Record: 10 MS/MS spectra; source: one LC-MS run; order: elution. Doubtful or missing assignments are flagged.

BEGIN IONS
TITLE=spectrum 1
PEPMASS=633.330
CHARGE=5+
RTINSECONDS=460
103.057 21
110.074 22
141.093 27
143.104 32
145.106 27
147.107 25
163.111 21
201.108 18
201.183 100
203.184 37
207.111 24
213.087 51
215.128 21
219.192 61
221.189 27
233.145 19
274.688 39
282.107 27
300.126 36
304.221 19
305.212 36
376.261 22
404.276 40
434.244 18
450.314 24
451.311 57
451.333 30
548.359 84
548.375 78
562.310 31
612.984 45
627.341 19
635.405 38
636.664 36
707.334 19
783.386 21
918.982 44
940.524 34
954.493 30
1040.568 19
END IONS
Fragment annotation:
274.688  y2^2
305.212  whole tag
451.311  y1
548.375  y2
612.984  b13^3
635.405  y3
636.664  b14^3
918.982  b13^2
954.493  b14^2
Putative peptide: [iTRAQ8plex]-K[iTRAQ8plex]AEGEREGEGGAGAPDSSSFSPK[iTRAQ8plex] [60%]; or none of these [40%]

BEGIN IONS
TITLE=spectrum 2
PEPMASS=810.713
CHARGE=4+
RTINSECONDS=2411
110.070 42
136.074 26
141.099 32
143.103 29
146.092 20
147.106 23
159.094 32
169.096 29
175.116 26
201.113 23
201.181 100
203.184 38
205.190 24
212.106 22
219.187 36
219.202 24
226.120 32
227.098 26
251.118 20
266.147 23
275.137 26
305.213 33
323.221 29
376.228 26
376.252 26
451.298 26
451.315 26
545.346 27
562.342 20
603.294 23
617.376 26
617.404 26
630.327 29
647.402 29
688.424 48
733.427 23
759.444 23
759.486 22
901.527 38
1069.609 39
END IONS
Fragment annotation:
175.116  y1
376.252  b1
617.404  b4
688.424  b5
733.427  y7
901.527  b8
1069.609  y11
Putative peptide: [iTRAQ8plex]-AAVAAAAAPAEPPEPLSPALAPAPAPPGPLPR [60%]; or none of these [40%]

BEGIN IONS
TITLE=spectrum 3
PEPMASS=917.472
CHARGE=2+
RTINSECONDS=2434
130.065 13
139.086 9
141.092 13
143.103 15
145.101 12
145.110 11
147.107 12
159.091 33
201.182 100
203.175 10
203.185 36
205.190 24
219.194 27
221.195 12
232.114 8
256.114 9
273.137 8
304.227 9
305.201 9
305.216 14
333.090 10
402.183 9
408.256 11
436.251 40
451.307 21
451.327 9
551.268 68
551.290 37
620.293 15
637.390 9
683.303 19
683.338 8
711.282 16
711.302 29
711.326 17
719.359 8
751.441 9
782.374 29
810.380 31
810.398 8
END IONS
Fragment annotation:
159.091  imm(W)
305.216  whole tag
408.256  a1
436.251  b1
451.327  y1
551.290  b2
637.390  y2
683.303  a3
711.302  b3
751.441  y3
810.380  b4
Putative peptide: [iTRAQ8plex]-MDC[Carbamidomethyl]VWSNWK[iTRAQ8plex] [99%]
Modifications: an iTRAQ 8-plex tag on the N-terminus, carbamidomethylation on C3 and an iTRAQ 8-plex tag on K9
Chemical formula: C68[13C]14H124N20[15N]2O21S2
Share of listed intensity explained: 31%

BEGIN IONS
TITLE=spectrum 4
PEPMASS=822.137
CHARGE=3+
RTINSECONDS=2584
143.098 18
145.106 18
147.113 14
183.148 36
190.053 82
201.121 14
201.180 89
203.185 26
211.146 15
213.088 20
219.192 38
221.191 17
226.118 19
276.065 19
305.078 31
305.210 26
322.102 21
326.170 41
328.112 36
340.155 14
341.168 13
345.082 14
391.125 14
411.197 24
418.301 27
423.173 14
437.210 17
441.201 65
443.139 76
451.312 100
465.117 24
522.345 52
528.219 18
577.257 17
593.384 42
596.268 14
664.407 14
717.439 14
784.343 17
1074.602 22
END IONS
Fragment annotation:
305.210  whole tag
418.301  b1
451.312  y1
Putative peptide: [iTRAQ8plex]-LWIEQYGNVEIINHK[iTRAQ8plex] [55%]; or [iTRAQ8plex]-QGGQLRTRPNMGAVRSK[iTRAQ8plex] [15%]; or none of these [30%]
The fragments do not clearly separate these candidates.

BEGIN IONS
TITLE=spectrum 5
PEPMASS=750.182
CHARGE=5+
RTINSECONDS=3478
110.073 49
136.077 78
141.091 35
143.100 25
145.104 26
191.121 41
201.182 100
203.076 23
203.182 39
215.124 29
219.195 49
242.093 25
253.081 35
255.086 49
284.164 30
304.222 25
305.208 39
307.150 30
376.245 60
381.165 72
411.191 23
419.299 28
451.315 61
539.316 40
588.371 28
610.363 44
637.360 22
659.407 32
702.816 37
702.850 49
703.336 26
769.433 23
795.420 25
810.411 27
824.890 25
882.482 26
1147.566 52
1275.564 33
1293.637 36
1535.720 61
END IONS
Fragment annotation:
110.073  imm(H)
136.077  imm(Y)
305.208  whole tag
376.245  b1
451.315  y1
539.316  b2
588.371  y2
659.407  y3
702.850  b10^2
795.420  b5
810.411  y12-18^2
824.890  b12^2
1147.566  b8
1535.720  b11
Putative peptide: [iTRAQ8plex]-AYAANSHQEQMLAQYVESFTQGSIEAHK[iTRAQ8plex] [90%]
Modifications: an iTRAQ 8-plex tag on the N-terminus and an iTRAQ 8-plex tag on K28
Chemical formula: C150[13C]14H252N44[15N]2O52S
Share of listed intensity explained: 40%

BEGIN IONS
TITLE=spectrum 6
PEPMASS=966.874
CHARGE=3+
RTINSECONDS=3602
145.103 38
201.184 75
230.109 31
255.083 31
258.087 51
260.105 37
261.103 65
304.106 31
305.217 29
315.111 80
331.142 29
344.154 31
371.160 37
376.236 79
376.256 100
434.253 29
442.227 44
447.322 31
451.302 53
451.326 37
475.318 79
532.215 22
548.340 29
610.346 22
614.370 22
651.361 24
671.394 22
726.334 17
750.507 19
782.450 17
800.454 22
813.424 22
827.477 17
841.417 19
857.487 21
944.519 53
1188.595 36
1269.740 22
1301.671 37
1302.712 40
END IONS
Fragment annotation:
315.111  PC[Carbamidomethyl]G internal
376.256  b1
447.322  a2
451.326  y1
475.318  b2
614.370  y2
671.394  y3
857.487  y5
944.519  b7
1188.595  b9
1301.671  b10
Putative peptide: [iTRAQ8plex]-AVPTGDVEDLPC[Carbamidomethyl]GLLLSSVGYK[iTRAQ8plex] [90%]
Modifications: an iTRAQ 8-plex tag on the N-terminus, carbamidomethylation on C12 and an iTRAQ 8-plex tag on K22
Chemical formula: C115[13C]14H212N30[15N]2O40S
Share of listed intensity explained: 35%

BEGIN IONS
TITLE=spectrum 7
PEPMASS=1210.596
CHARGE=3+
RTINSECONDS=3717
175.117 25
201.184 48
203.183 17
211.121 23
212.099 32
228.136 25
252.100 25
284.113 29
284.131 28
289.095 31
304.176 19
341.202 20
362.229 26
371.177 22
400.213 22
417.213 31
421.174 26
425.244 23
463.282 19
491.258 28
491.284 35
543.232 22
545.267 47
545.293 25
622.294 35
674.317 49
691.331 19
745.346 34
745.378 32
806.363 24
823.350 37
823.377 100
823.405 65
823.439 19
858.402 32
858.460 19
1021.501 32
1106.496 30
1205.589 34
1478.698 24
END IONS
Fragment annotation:
175.117  y1
362.229  b1
417.213  y3
463.282  a2
491.284  b2
545.267  y4
674.317  y5
691.331  b4-18
745.346  y6
806.363  b5-17
823.405  b5
1021.501  y8
1106.496  b8
1205.589  b9
1478.698  y12
Putative peptide: [iTRAQ8plex]-GEMSNPGEVC[Carbamidomethyl]SALNLC[Carbamidomethyl]QSLQEYLAEQNQR [90%]
Modifications: an iTRAQ 8-plex tag on the N-terminus, carbamidomethylation on C10 and carbamidomethylation on C16
Chemical formula: C142[13C]7H241N44[15N]O54S3
Share of listed intensity explained: 40%

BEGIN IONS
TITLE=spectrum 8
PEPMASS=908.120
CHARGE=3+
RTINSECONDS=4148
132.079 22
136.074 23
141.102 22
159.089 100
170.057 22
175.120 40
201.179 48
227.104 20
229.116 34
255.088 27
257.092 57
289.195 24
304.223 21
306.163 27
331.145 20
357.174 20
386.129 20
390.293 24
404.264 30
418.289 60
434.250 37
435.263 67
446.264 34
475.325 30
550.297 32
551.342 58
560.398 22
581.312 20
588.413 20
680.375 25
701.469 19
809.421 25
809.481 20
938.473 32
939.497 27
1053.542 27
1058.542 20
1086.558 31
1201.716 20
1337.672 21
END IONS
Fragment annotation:
136.074  imm(Y)
159.089  imm(W)
175.120  y1
306.163  y2
418.289  b1
475.325  b2
560.398  a3
588.413  b3
1201.716  b9
Putative peptide: [iTRAQ8plex]-IGILDQSAVWVDEMNYYDMR [90%]
Modifications: an iTRAQ 8-plex tag on the N-terminus
Chemical formula: C114[13C]7H184N29[15N]O37S2
Share of listed intensity explained: 27%

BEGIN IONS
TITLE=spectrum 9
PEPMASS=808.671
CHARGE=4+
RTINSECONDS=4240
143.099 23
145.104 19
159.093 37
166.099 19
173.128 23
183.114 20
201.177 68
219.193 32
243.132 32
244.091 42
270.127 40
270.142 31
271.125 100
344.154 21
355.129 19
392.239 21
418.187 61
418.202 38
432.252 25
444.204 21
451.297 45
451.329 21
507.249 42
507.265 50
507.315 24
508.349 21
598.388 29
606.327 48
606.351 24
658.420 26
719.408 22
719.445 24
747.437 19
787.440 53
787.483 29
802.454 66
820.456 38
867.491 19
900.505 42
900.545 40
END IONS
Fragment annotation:
159.093  imm(W)
392.239  b1
507.265  b2
606.351  b3
747.437  y4-17
802.454  b5-18
820.456  b5
Putative peptide: [iTRAQ8plex]-SDVITVLEQQDMWWFGEVQGQK[iTRAQ8plex] [60%]; or none of these [40%]

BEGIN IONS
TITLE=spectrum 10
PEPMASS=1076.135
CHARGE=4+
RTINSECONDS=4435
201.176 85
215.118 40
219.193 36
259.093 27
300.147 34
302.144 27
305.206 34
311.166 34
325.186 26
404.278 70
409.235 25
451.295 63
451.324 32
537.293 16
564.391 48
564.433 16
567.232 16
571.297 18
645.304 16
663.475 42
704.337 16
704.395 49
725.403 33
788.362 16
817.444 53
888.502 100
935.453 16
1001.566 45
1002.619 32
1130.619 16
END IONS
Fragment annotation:
404.278  b1
451.324  y1
564.391  y2
663.475  y3
704.395  b4
888.502  b6
Putative peptide: [iTRAQ8plex]-VADNLAIQLTTVTEDK[iTRAQ8plex]YEILQSVDDAAIVIK[iTRAQ8plex] [60%]; or none of these [40%]

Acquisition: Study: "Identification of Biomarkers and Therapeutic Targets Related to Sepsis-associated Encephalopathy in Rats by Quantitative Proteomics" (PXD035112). The sample comes from Rattus norvegicus. Whole brains (3 pooled per tube) lysed in SDS buffer, reduced, alkylated, trypsin digested, iTRAQ 8-plex labelled, high-pH reversed-phase fractionated into 12 fractions, nano-LC C18 with data-dependent acquisition on a TripleTOF 5600. The enzyme used for digestion was trypsin. Which instrument? TripleTOF 5600.